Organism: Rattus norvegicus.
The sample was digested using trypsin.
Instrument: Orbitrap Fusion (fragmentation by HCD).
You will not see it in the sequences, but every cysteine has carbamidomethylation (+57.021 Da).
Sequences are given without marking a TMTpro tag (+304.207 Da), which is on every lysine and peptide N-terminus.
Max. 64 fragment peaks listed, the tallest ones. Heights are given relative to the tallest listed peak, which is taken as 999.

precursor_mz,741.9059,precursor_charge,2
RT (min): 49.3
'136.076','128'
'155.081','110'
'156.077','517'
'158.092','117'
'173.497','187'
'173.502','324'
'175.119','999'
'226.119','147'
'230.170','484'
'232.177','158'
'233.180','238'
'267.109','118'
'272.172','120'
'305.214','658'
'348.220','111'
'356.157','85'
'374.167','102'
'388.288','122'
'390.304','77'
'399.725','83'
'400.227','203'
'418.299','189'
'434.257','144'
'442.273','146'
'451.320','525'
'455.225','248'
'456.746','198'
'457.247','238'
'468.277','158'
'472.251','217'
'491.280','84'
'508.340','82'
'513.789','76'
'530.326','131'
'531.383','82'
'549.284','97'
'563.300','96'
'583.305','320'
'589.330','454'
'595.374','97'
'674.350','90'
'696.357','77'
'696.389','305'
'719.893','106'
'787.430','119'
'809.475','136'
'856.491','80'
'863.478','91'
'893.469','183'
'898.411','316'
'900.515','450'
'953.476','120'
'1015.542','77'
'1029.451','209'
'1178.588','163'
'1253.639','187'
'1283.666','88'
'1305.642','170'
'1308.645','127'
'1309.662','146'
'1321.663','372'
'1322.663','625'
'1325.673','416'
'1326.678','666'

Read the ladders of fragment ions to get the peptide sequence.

Since the precursor at m/z 741.9059 has charge 2+, its neutral mass is 1481.797 Da.

The y ladder begins at 19.018 (water plus a proton) and is read from the C-terminus:
y1 175.119: +156.101 = R
y(n) 472.251: +297.132 = a gap (residues unknown)
y(n) 674.350: +202.099 = possibly T + T
y(n) 787.430: +113.080 = L/I
y(n) 900.515: +113.085 = L/I
y(n) 1015.542: +115.027 = D
Spacing between the final y ion and MH+: 467.26 = Y with the terminal +304.21

b-ion ladder, read starting at the N-terminus, from a single proton (1.007):
b1 468.277: +467.270 = Y with the terminal +304.21
b2 583.305: +115.028 = D
b3 696.389: +113.084 = L/I
b4 809.475: +113.086 = L/I

Partial sequence: YDLL[gap 202.099][gap 297.132]R. L = Leu or Ile.

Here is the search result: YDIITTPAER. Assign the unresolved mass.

202.099 = TT (calculated 202.095)
297.132 = PAE (calculated 297.132)
Total: 1481.805 Da calculated, 1481.797 Da from the precursor.

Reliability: 99%
Peak assignments: imm. Y (136.076), y1-NH3 (158.092), y1 (175.119), cleaved tag (305.214), y4-NH3 (455.225), b1 (468.277), y4 (472.251), b2 (583.305), y6 (674.350), b3 (696.389), y7 (787.430), b4 (809.475), y8 (900.515), y9 (1015.542)